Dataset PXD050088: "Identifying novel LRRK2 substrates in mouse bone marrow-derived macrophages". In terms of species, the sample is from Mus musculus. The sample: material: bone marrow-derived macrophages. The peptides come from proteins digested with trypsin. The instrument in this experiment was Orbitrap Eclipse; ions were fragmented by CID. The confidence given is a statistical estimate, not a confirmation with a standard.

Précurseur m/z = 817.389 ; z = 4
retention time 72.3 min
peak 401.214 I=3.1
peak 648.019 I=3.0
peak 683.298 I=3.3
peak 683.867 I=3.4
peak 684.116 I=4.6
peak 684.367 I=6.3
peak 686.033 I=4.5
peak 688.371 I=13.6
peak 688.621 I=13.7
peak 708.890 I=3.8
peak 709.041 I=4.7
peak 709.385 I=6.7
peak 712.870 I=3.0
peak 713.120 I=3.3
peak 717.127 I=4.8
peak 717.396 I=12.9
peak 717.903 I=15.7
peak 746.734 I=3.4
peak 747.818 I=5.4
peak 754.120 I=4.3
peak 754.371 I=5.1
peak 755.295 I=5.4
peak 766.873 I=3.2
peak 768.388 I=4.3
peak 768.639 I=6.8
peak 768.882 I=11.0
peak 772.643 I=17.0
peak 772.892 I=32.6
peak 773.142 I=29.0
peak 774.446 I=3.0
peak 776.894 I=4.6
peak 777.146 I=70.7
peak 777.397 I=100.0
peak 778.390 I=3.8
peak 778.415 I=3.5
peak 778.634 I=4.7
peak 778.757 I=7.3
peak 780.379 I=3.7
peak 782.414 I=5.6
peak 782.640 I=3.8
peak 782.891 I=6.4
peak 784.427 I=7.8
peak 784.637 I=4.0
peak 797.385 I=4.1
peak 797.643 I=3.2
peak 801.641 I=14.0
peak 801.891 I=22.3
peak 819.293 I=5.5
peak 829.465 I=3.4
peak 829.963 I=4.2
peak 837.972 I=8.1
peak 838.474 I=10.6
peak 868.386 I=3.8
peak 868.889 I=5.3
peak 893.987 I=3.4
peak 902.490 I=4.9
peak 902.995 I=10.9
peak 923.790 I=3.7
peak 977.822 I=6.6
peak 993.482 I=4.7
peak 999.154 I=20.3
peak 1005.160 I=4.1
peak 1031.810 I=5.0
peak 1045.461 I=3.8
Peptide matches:
1. [Acetyl]-M[Oxidation]DDQRDLIS[Phospho]NHEQLPILGNRPREPER - 60%
2. none of these - 40%
Neutral mass: 3265.527 Da
Ions assigned: 401.214 y3, 683.298 b11-H3PO4^2, 708.890 y12-NH3^2, 717.396 y12^2, 717.903 y12^2 M+1, 747.818 b12-H3PO4^2, 755.295 b6-CH4SO, 819.293 b6, 829.465 y14-NH3^2, 829.963 y14-NH3^2 M+1, 837.972 y14^2, 838.474 y14^2 M+1, 868.386 b14-H3PO4^2, 868.889 b14-H3PO4^2 M+1, 893.987 y15-NH3^2, 902.490 y15^2, 1045.461 b8